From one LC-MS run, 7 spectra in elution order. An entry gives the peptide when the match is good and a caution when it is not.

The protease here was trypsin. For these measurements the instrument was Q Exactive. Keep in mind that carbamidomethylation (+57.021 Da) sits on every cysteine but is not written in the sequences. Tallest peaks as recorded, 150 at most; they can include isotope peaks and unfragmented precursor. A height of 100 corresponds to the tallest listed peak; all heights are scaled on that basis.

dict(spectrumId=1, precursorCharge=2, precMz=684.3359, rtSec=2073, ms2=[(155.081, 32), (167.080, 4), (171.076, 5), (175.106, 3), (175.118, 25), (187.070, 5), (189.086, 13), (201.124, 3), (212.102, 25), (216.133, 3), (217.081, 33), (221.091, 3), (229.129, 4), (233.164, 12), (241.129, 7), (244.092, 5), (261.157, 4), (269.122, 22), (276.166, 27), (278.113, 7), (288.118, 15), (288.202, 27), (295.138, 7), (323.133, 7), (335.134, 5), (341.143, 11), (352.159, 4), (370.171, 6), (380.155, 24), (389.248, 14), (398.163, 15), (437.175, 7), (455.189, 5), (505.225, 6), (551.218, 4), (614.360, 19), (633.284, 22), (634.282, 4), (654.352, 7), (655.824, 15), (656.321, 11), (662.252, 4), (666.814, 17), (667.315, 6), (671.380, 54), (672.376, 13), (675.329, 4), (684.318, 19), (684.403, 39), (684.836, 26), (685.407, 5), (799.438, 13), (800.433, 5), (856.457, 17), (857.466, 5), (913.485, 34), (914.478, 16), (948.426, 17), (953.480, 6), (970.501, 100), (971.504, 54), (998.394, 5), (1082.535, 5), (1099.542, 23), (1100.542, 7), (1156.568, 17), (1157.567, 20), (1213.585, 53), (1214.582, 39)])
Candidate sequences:
  PGGEGGGGQGPQLTR (85%)
  GPGEGGGGQGPQLTR (15%)
Chemical formula: C55H90N20O21; Matched intensity: 60%; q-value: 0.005
Ion assignments for the leading candidate: 155.081: b2, 175.118: y1, 187.070: internal-GE, 212.102: b3, 244.092: internal-GGE, 276.166: y2, 323.133: b4-18, 341.143: b4, 370.171: a5, 380.155: b5-18, 389.248: y3, 398.163: b5, 437.175: b6-18, 455.189: b6, 551.218: b8-18, 614.360: y5, 654.352: y6-17, 671.380: y6, 675.329: p-18^2, 799.438: y7, 856.457: y8, 857.466: y8 M+1, 913.485: y9, 953.480: y10-17, 970.501: y10, 971.504: y10 M+1, 1156.568: y12, 1157.567: y12 M+1, 1213.585: y13, 1214.582: y13 M+1

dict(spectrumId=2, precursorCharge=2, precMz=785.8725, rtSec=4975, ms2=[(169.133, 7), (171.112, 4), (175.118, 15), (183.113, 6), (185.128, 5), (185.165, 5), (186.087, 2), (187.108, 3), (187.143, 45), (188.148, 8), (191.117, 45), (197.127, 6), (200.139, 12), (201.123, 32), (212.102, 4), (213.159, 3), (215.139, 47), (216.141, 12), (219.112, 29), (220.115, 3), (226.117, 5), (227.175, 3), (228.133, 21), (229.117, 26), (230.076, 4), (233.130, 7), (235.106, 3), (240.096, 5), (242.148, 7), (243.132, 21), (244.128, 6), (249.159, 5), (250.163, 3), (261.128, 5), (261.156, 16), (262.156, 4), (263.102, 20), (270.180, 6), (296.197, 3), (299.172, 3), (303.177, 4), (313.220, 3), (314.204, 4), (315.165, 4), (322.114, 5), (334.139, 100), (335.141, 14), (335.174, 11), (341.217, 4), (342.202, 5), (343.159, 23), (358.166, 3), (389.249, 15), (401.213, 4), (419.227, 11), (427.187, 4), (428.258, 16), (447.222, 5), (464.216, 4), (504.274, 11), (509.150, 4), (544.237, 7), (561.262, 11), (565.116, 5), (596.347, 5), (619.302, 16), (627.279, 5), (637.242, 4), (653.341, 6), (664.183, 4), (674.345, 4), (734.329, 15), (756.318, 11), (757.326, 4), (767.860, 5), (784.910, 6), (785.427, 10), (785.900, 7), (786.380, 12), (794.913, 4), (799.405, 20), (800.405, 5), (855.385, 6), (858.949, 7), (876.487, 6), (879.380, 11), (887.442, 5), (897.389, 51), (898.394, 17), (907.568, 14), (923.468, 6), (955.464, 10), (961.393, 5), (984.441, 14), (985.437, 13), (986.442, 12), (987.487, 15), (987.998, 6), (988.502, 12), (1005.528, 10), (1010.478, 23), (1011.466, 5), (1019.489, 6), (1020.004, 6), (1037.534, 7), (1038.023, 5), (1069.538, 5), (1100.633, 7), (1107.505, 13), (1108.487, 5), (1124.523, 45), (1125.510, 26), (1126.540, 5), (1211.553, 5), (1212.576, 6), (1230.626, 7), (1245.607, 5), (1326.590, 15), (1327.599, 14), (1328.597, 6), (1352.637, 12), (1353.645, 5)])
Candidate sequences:
  IEDGGIEVEYEGMK as its M+2 isotope (75%)
Ion assignments: 215.139: a2, 216.141: a2 M+1, 243.132: b2, 261.128: y2-17, 335.174: y3, 358.166: b3, 464.216: y4, 627.279: y5, 756.318: y6, 757.326: y6 M+1, 855.385: y7, 984.441: y8, 985.437: y8 M+1, 986.442: y8 M+2, 1211.553: y11, 1326.590: y12, 1327.599: y12 M+1, 1328.597: y12 M+2

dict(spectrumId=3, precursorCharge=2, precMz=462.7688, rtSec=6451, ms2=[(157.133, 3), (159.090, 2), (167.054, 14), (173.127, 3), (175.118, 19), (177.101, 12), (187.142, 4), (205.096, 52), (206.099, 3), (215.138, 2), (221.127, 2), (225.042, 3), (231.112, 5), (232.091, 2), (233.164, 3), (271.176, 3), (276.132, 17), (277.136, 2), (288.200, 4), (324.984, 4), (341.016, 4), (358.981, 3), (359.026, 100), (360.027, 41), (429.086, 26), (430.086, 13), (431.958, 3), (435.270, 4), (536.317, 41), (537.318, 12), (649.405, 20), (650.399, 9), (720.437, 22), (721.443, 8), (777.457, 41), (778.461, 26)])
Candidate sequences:
  FGALTFVR[+14.0157] (60%)
Ion assignments: 177.101: a2, 187.142: internal-LT-28, 205.096: b2, 206.099: b2 M+1, 215.138: internal-LT, 271.176: y2-17, 276.132: b3, 277.136: b3 M+1, 288.200: y2, 435.270: y3, 536.317: y4, 537.318: y4 M+1, 649.405: y5, 720.437: y6, 721.443: y6 M+1, 777.457: y7, 778.461: y7 M+1

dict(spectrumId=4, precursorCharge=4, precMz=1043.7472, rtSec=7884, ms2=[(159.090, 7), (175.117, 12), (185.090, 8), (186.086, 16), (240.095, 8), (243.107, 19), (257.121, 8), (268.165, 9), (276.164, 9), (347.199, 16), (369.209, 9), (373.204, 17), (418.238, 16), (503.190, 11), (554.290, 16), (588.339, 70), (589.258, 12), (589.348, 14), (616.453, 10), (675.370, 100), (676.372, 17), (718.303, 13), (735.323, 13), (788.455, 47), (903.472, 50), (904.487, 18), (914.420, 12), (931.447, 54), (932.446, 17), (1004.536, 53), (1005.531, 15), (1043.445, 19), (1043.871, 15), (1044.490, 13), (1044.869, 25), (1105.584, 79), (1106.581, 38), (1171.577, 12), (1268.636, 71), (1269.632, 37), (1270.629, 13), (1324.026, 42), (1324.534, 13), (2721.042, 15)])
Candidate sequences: not identified

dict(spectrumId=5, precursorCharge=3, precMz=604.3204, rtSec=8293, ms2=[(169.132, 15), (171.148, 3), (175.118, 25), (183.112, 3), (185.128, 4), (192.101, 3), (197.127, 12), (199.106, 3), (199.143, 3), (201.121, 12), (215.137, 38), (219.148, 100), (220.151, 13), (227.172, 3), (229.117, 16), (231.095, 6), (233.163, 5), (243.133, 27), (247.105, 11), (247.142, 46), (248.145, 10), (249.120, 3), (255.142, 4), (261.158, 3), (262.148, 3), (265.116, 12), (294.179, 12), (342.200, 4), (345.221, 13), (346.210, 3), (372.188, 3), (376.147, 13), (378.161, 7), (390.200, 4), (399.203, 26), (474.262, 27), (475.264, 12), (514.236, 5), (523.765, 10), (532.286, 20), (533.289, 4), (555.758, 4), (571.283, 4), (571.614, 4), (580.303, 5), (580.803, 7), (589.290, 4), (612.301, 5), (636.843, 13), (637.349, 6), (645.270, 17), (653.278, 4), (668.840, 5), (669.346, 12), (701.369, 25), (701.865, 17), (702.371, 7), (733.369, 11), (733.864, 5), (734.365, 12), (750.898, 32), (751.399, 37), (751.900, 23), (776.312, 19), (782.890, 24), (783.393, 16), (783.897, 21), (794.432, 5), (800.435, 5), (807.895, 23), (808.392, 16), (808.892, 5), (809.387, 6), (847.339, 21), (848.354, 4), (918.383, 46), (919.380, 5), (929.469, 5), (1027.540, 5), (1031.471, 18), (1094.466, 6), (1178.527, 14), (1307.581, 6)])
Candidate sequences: none found

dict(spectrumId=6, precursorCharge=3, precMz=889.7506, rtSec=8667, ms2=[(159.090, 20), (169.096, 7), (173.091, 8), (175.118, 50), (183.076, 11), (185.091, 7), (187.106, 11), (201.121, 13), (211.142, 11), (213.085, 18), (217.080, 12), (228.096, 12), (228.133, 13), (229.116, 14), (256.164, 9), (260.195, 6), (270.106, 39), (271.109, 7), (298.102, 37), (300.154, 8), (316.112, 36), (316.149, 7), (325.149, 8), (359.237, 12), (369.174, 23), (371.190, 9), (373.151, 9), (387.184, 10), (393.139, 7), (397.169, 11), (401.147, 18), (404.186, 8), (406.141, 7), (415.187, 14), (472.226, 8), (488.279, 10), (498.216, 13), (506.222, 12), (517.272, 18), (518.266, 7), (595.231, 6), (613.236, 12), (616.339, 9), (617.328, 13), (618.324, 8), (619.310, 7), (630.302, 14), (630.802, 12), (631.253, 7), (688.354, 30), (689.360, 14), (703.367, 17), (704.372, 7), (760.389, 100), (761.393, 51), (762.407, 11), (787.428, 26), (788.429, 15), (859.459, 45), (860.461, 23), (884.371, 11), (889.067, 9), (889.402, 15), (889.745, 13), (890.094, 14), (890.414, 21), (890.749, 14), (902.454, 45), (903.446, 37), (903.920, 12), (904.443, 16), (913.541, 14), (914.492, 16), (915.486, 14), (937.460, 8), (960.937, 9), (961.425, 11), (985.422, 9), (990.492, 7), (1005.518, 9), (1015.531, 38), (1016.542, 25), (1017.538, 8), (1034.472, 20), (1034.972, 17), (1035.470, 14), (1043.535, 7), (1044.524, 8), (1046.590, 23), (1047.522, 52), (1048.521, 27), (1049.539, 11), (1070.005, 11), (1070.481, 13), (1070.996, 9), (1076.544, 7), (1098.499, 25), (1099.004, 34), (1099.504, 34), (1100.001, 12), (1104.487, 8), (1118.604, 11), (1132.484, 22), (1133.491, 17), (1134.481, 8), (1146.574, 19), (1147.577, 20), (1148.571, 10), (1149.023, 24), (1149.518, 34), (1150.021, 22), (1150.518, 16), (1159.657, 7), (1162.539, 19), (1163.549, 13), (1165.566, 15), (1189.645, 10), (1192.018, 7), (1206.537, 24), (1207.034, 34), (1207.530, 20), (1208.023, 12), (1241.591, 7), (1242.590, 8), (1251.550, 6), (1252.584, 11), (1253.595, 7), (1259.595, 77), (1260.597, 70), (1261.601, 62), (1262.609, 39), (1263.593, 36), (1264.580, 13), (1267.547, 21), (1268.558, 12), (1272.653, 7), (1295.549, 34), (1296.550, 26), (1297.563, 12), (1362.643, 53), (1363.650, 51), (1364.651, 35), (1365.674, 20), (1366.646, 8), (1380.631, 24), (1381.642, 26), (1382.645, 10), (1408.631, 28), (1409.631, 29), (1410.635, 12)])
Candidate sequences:
  AALDTGAFDTFYLPDGMVGSVLNDR plus a sodium ion in place of a proton (+21.982 Da), site not determined (90%)
Ion assignments: 175.118: y1, 256.164: b3, 270.106: internal-PDG, 271.109: internal-PDG M+1, 300.154: internal-ALD, 371.190: b4, 387.184: internal-LDTG, 401.147: internal-PDGM, 404.186: y3, 517.272: y4, 616.339: y5, 630.302: y12^2, 630.802: y12^2 M+1, 703.367: y6, 704.372: y6 M+1, 760.389: y7, 761.393: y7 M+1, 859.459: y8, 860.461: y8 M+1, 884.371: b9, 889.745: p^3, 960.937: y17^2, 985.422: b10, 990.492: y9, 1034.472: y18^2, 1034.972: y18^2 M+1, 1035.470: y18^2 M+2, 1047.522: y10, 1048.521: y10 M+1, 1098.499: y20^2, 1099.004: y20^2 M+1, 1099.504: y20^2 M+2, 1100.001: y20^2 M+3, 1104.487: a11, 1132.484: b11, 1133.491: b11 M+1, 1149.023: y21^2, 1149.518: y21^2 M+1, 1150.021: y21^2 M+2, 1150.518: y21^2 M+3, 1162.539: y11, 1163.549: y11 M+1, 1206.537: y22^2, 1207.034: y22^2 M+1, 1207.530: y22^2 M+2, 1208.023: y22^2 M+3, 1241.591: y12-18, 1242.590: y12-18 M+1, 1259.595: y12, 1260.597: y12 M+1, 1261.601: y12 M+2, 1262.609: y12 M+3, 1267.547: a12, 1268.558: a12 M+1, 1295.549: b12, 1296.550: b12 M+1, 1297.563: b12 M+2, 1380.631: a13, 1381.642: a13 M+1, 1382.645: a13 M+2, 1408.631: b13, 1409.631: b13 M+1, 1410.635: b13 M+2

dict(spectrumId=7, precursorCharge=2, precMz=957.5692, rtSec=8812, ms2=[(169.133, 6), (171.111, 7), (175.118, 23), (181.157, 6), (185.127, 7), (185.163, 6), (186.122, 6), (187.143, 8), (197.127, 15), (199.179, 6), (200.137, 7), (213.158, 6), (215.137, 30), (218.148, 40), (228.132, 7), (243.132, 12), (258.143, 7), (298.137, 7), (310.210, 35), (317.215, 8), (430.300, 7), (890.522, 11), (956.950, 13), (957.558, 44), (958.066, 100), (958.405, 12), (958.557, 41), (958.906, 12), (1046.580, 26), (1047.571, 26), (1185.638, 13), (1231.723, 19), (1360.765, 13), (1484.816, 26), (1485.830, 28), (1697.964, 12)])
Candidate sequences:
  ITLVQQELVPVLELVAK, carrying a sodium ion in place of a proton (+21.982 Da) at an undetermined site (40%)
Ion assignments: 171.111: internal-VA, 185.163: internal-LV-28, 187.143: a2, 197.127: b2-18, 200.137: y2-18, 213.158: internal-LV, 215.137: b2, 218.148: y2, 228.132: internal-VQ, 243.132: internal-EL, 310.210: b3-18, 317.215: y3, 430.300: y4, 890.522: y8, 957.558: p^2, 1231.723: y11, 1484.816: b13, 1485.830: b13 M+1